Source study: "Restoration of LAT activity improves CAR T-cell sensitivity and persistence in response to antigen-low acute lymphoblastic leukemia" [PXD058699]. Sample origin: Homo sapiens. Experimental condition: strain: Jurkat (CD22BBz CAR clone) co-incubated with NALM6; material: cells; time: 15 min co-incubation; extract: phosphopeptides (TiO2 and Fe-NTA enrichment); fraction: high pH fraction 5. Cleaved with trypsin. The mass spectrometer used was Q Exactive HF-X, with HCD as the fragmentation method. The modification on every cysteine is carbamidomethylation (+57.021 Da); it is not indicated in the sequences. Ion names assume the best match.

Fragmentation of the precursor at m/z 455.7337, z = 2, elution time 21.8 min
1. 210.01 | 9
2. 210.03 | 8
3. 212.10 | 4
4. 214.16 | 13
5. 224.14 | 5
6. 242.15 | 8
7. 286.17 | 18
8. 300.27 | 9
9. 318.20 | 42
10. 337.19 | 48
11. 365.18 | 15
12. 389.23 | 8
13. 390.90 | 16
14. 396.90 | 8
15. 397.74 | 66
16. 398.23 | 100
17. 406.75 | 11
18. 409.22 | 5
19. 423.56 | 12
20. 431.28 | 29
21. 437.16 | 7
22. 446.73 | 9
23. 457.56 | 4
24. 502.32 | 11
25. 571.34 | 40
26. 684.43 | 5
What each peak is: 318.20: y2 | 431.28: y3 | 502.32: y4 | 242.15: b2 | 571.34: y5-98 | 286.17: y5-98(2+) | 684.43: y6-98 | 224.14: b2-18 | 214.16: a2 | 406.75: parent-98(2+) | 446.73: parent-18(2+)
Proposed peptides: {"QLS[Phospho]ALHR[Label:13C(6)]": 0.99}
Mods: phosphorylation on S3 and a heavy SILAC label on R7
Formula: C29[13C]6H62N13O13P
Matched intensity: 37%
Bond coverage: 4 of 6
Protein: Large ribosomal subunit protein eL15 (RPL15, P61313)
Residues whose order the peaks leave open: Q1-L2, H6-R7